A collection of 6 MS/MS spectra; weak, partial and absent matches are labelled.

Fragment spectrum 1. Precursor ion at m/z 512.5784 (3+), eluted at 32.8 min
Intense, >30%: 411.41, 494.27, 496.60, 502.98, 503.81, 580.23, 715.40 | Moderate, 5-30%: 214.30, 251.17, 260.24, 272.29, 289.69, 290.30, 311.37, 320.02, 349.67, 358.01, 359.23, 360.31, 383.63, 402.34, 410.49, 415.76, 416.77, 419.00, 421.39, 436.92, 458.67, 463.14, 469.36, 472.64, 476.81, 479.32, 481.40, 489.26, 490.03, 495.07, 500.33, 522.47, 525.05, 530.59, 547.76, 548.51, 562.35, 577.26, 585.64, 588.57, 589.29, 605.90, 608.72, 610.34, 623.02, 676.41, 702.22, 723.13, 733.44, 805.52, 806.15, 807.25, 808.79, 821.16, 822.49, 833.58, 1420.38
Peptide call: KDVSGPMPDSYSPR (30%)
Peak annotations: 272.29: y2, 411.41: y7^2, 476.81: y8^2, 522.47: y4, 525.05: y9^2, 580.23: b11-18^2, 589.29: b11^2, 715.40: b7

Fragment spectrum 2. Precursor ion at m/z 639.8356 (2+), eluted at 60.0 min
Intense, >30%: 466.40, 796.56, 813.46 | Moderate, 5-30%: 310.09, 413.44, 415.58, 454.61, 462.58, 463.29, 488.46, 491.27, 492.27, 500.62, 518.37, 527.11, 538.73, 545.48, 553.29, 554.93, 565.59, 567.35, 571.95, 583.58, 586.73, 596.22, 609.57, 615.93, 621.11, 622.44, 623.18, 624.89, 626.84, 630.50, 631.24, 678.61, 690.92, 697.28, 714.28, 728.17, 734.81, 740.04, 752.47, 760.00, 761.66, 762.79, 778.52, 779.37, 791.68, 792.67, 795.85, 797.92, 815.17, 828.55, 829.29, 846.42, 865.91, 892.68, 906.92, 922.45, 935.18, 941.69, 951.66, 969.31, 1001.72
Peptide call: AGNNMLLVGVHGP (99%)
Precursor mass error: +1.3 ppm
Peak annotations: 466.40: y5, 488.46: b5, 565.59: y6, 631.24: p-18^2, 678.61: y7, 791.68: y8, 792.67: y8 M+1, 796.56: b8-17, 813.46: b8, 941.69: a10, 951.66: b10-18

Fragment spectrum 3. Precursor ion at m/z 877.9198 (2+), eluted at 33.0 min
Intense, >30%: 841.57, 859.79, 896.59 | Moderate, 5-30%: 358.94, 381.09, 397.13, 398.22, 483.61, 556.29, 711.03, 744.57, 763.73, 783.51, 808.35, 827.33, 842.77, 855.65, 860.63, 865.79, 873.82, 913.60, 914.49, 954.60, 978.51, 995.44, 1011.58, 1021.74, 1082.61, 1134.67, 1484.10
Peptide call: GEQVSQN(+0.98)GLPAEQGSPR (75%); alternatively GEQ(+0.98)VSQNGLPAEQGSPR (5%); alternatively GEQVSQ(+0.98)NGLPAEQGSPR (5%)
Positional isomers that this scan does not fully resolve.
Peak annotations (first sequence): 397.13: b4-17, 744.57: y7 or b7, 783.51: b8-18, 841.57: y8, 842.77: y8 M+1, 896.59: b9-18, 914.49: b9, 954.60: y9, 1011.58: y10 or b10, 1082.61: b11

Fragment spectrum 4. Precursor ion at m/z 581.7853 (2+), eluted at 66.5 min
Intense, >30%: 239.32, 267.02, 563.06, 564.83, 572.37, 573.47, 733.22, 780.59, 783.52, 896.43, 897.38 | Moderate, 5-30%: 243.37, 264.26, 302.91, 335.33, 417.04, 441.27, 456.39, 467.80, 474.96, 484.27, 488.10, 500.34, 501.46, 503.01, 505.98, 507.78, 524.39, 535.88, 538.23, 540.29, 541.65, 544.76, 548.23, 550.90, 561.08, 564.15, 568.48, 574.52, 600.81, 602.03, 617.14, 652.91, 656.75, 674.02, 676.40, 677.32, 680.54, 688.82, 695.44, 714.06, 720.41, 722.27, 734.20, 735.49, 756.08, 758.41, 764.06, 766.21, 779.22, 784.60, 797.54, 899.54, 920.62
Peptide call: unassigned

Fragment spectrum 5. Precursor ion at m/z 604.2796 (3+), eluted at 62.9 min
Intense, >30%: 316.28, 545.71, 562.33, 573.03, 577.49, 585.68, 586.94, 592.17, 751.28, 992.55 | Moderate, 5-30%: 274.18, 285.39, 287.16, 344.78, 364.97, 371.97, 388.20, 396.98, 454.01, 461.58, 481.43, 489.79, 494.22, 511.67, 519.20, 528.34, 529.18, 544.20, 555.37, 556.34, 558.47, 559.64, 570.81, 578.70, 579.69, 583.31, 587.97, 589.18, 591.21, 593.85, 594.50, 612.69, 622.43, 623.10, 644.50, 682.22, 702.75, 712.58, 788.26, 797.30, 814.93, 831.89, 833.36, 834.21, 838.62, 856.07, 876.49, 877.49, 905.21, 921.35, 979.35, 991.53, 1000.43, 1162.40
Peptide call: GSDSSIPDEEKMKEEK as its M+2 isotope (50%)
Peak annotations: 388.20: y3-17, 396.98: y6^2, 573.03: b11^2, 583.31: y9^2, 702.75: b13^2, 831.89: b15^2, 833.36: y14^2, 876.49: y15^2, 921.35: y7

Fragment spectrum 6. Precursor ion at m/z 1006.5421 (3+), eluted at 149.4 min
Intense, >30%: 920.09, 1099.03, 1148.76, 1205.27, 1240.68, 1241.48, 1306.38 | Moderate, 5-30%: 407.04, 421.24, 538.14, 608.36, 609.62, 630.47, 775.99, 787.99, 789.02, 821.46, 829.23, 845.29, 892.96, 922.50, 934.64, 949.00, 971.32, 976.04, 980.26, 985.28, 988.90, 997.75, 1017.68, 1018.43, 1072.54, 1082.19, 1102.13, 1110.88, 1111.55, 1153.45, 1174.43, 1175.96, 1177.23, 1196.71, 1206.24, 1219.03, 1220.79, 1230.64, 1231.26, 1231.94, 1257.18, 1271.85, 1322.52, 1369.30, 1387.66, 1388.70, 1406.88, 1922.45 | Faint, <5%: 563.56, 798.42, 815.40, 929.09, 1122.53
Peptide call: FLPEAPAELLQIFDEAALEVVLAMYPK (90%)
Precursor mass error: +5.7 ppm
Peak annotations: 407.04: y3, 538.14: y4, 821.46: y7, 892.96: b16^2, 976.04: b18-18^2, 985.28: b18^2, 1082.19: y19^2, 1099.03: b20^2, 1148.76: b21^2, 1205.27: b22^2, 1230.64: y22^2, 1231.94: b23-18^2, 1240.68: b23^2, 1257.18: y23-18^2, 1306.38: b24^2, 1387.66: b25^2

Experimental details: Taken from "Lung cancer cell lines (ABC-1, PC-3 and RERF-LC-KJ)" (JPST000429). Origin (species): Homo sapiens. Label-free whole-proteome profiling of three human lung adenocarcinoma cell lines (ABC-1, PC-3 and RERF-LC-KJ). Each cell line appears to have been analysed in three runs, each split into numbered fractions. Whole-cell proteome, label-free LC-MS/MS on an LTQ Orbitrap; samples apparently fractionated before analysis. The protein sample was treated with trypsin for digestion. Fragment spectra were generated by CID and measured on LTQ Orbitrap. The fragment scans are low resolution (about ±0.5 m/z).